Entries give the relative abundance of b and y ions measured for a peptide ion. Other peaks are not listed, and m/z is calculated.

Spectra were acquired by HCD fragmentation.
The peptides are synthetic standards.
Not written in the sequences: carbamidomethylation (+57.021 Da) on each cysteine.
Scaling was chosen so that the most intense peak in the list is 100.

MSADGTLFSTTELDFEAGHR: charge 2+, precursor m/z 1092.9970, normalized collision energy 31
175.119	21	y1
219.080	11	b2
312.178	5	y2
369.199	14	y3
405.144	9	b4
440.236	27	y4
563.213	4	b6
569.279	13	y5
676.297	8	b7
681.818	3	y12 2+
716.347	52	y6
755.352	3	y13 2+
823.365	3	b8
831.374	28	y7
890.929	3	y16 2+
944.458	28	y8
1073.501	24	y9
1174.549	31	y10
1275.596	42	y11
1362.628	100	y12
1509.697	80	y13
1622.781	25	y14
1723.829	5	y15
1780.850	7	y16

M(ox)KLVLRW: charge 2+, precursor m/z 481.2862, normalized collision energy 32
205.097	8	y1
276.138	21	b2
361.198	7	y2
379.241	4	b6 2+
389.222	14	b3
407.769	7	y6 2+
474.282	21	y3
573.351	65	y4
686.435	100	y5
814.530	16	y6

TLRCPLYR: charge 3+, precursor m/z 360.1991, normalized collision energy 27
175.119	17	y1
186.124	1	b3 2+
215.139	4	b2
266.139	10	b4 2+
274.663	9	y4 2+
314.665	10	b5 2+
338.182	77	y2
354.679	1	y5 2+
371.240	8	b3
432.729	100	y6 2+
451.266	24	y3
489.271	94	y7 2+
531.271	31	b4
548.319	23	y4
708.350	5	y5

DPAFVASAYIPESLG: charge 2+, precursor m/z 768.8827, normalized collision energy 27
189.123	10	y2
213.087	1	b2
276.155	8	y3
284.124	7	b3
431.193	10	b4
502.251	100	y5
530.261	15	b5
601.298	14	b6
615.335	6	y6
688.330	7	b7
759.367	17	b8
922.430	52	b9
936.467	2	y9
1007.504	3	y10
1035.515	68	b10

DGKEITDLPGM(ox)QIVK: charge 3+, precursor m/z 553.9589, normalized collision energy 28
147.113	6	y1
246.181	3	y2
301.151	1	b3
380.180	8	b7 2+
394.720	100	y7 2+
430.193	3	b4
436.722	2	b8 2+
451.262	4	y8 2+
543.277	9	b5
634.359	2	y5
644.325	5	b6
691.381	16	y6
707.848	1	b13 2+
759.352	61	b7
788.433	69	y7
872.436	16	b8

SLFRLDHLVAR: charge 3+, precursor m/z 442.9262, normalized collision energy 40
175.119	100	y1
201.123	22	b2
246.156	29	y2
298.187	10	y5 2+
345.224	81	y3
435.235	14	b7 2+
458.309	72	y4
490.293	6	y8 2+
504.293	10	b4
563.828	52	y9 2+
595.367	26	y5
620.370	9	y10 2+
710.394	9	y6
732.404	63	b6
823.478	7	y7
869.463	15	b7

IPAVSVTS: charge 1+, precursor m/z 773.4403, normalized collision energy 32
207.098	15	y2
211.144	41	b2
282.181	100	b3
381.250	59	b4
468.282	47	b5
492.266	7	y5
567.350	29	b6
660.356	26	y7
668.398	12	b7

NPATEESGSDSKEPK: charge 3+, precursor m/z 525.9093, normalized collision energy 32
147.113	10	y1
212.103	31	b2
244.166	100	y2
283.140	13	b3
294.671	27	y5 2+
352.185	5	y6 2+
373.208	4	y3
384.188	5	b4
395.701	9	y7 2+
424.211	12	y8 2+
467.727	37	y9 2+
501.303	4	y4
513.230	2	b5
532.249	58	y10 2+
588.335	12	y5
596.770	33	y11 2+
642.273	4	b6
647.294	50	y12 2+
682.812	36	y13 2+
703.362	15	y6
731.339	14	y14 2+
786.326	2	b8
790.394	10	y7
847.416	16	y8
934.448	23	y9
1063.490	14	y10

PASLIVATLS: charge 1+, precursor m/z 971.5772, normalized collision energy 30
169.097	9	b2
256.129	36	b3
369.213	100	b4
482.297	87	b5
581.366	43	b6
652.403	22	b7
753.451	10	b8

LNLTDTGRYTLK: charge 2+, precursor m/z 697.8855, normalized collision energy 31
147.113	23	y1
228.134	100	b2
260.197	11	y2
341.218	16	b3
361.245	3	y3
419.743	4	y7 2+
442.266	5	b4
477.256	2	y8 2+
524.308	4	y4
527.780	11	y9 2+
557.293	3	b5
568.291	2	b10 2+
584.322	29	y10 2+
624.833	2	b11 2+
641.344	32	y11 2+
658.341	1	b6
737.430	11	y6
838.478	37	y7
871.463	3	b8
953.505	39	y8
1034.526	3	b9
1054.553	65	y9
1135.574	13	b10
1167.637	31	y10
1248.658	14	b11
1281.680	5	y11

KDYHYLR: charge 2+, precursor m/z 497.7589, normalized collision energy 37
175.119	100	y1
244.129	8	b2
288.203	22	y2
294.666	41	y4 2+
376.198	26	y5 2+
433.711	7	y6 2+
451.266	70	y3
588.325	71	y4
751.389	88	y5
866.416	86	y6

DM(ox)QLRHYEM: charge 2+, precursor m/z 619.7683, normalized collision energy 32
150.058	25	y1
263.070	28	b2
279.101	11	y2
391.128	17	b3
399.190	42	b6 2+
442.164	10	y3
480.721	39	b7 2+
488.737	12	y7 2+
545.243	86	b8 2+
562.255	20	y8 2+
660.313	52	b5
735.324	42	y5
797.372	100	b6
848.408	43	y6
960.436	17	b7
976.467	56	y7
1089.478	6	b8

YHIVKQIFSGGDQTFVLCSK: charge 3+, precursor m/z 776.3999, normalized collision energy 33
147.113	12	y1
234.145	13	y2
301.130	100	b2
385.221	4	b6 2+
394.175	39	y3
414.214	44	b3
441.763	3	b7 2+
507.260	43	y4
513.282	19	b4
515.298	3	b8 2+
606.328	23	y5
673.349	5	b12 2+
753.396	31	y6
769.436	13	b6
854.444	25	y7
882.520	10	b7
907.959	4	y16 2+
957.493	9	y17 2+
982.503	9	y8
1154.551	4	y10
1211.573	15	y11
1298.604	19	y12
1445.673	4	y13

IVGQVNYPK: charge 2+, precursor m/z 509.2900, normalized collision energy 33
147.113	3	y1
213.160	20	b2
244.166	32	y2
270.181	2	b3
407.229	16	y3
452.748	2	y8 2+
521.272	14	y4
620.340	13	y5
748.399	6	y6
805.420	100	y7
904.489	23	y8